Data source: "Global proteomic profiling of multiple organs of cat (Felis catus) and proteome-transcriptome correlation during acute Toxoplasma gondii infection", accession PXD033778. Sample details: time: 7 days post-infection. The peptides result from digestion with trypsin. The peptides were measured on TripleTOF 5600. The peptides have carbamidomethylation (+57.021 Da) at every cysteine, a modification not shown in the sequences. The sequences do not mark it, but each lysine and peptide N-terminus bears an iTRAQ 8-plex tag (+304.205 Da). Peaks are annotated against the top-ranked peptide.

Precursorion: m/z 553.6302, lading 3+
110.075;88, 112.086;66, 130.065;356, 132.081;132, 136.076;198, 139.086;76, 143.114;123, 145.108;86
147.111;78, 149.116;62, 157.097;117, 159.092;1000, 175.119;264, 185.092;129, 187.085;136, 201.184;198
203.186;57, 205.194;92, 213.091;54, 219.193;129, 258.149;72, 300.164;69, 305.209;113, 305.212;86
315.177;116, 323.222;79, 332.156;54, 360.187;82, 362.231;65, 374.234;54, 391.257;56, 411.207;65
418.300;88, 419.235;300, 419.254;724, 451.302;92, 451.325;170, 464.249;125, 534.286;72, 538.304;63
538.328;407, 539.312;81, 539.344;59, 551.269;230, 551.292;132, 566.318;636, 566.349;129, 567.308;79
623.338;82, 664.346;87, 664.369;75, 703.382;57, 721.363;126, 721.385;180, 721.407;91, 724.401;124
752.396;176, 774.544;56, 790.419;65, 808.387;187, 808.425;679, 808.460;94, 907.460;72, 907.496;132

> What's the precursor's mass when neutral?
1657.869 Da, from (m/z − 1.00728) × 3.

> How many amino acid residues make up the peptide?
12 residues in total.

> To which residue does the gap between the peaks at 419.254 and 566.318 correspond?
It works out to 147.064, which fits phenylalanine (F) (residue mass 147.068).

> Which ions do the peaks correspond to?
y1 +R: 175.119
y4 +STT: 464.249
y5 +S: 551.269
y6 +L: 664.369
y7 +G: 721.385
y8 +S: 808.425
y9 +V: 907.496
b1 +N: 419.254
b2 +F: 566.318
b3 +W: 752.396
y3-NH3: 360.187
y7-H2O: 703.382
y8-H2O: 790.419
a1: 391.257
a2: 538.328
a3: 724.401
imm R-NH3: 112.086
imm W: 159.092
cleaved tag: 305.212

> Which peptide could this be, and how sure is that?
NFWVSGLSSTTR [confident]

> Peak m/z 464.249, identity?
m/z 464.249 corresponds to y4, i.e. the last 4 residues (STTR), charge 1+.